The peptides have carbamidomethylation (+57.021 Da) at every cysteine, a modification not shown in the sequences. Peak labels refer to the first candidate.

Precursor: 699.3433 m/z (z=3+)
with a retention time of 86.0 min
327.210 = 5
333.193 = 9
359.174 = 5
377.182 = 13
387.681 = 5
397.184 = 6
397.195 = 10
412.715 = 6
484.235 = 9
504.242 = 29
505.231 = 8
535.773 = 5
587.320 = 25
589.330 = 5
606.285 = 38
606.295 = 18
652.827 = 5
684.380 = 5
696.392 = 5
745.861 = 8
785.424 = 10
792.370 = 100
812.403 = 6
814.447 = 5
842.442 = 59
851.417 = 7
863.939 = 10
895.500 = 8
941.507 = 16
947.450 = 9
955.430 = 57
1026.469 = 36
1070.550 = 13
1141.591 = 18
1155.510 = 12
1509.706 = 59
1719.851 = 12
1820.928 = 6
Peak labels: 333.193 y2; 606.285 y5; 792.370 y6; 955.430 y7; 1026.469 y8; 1155.510 y9; 1509.706 y13; 1719.851 y15; 377.182 b3; 587.320 b5; 684.380 b6; 785.424 b7; 842.442 b8; 941.507 b9; 1070.550 b10; 1141.591 b11; 387.681 y6-H2O²⁺; 851.417 y15-H2O²⁺; 359.174 b3-H2O; 814.447 a8
Suggested sequence: FTQPLPTGVEAYWTGDWK (0.99)
Molecular formula: C100H138N22O28
Theoretical neutral mass: 2095.0051 Da
Error: +1.4 ppm
Share of listed intensity explained: 76%
Bond coverage: 11 of 17
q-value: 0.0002
Source protein: Uncharacterized protein (A0A6M4B741)
Location: 410-427
Order taken from the database: F1-Q3, P4-L5, T14-D16, W17-K18

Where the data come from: Protease for the digest: trypsin. Source instrument: timsTOF HT.